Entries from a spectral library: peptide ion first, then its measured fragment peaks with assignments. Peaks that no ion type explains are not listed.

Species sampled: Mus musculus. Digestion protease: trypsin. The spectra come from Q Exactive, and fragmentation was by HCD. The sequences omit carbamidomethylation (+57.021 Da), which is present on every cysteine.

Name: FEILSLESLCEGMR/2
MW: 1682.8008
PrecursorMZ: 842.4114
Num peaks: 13
120.081 332 F immonium
175.119 91 y1
201.123 74 LS internal
249.124 361 a2
277.119 999 b2
363.180 94 y3
390.204 311 b3
652.264 117 y5
852.371 370 y7
981.415 600 y8
1094.509 335 y9
1181.535 795 y10
1294.618 364 y11
Confidence: 0.99

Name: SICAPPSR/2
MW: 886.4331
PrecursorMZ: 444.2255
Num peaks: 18
70.066 209 P immonium
86.097 512 L/I immonium
133.043 353 C(cam) immonium
158.093 38 y1-NH3
173.129 999 a2
175.120 75 y1
185.092 23 PS internal
201.124 173 b2
204.081 173 CA-CO internal
228.632 174 y4 2+
232.075 110 CA internal
344.166 38 y6 2+
359.204 53 y3
361.156 67 b3
439.230 82 y4-NH3
456.258 617 y4
527.296 255 y5
687.325 428 y6
Confidence: 0.99

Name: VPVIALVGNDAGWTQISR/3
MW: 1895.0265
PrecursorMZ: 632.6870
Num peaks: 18
159.092 347 W immonium
169.135 96 a2
197.129 301 b2
201.125 63 IS internal
262.151 90 y2
287.099 101 GND internal
375.236 123 y3
381.249 160 PVIA internal
409.280 88 b4
480.319 144 b5
494.334 347 PVIAL internal
503.296 122 y4
593.407 550 b6
604.346 999 y5
790.422 293 y6
847.441 971 y7
918.486 134 y8
978.563 122 b10
Confidence: 0.99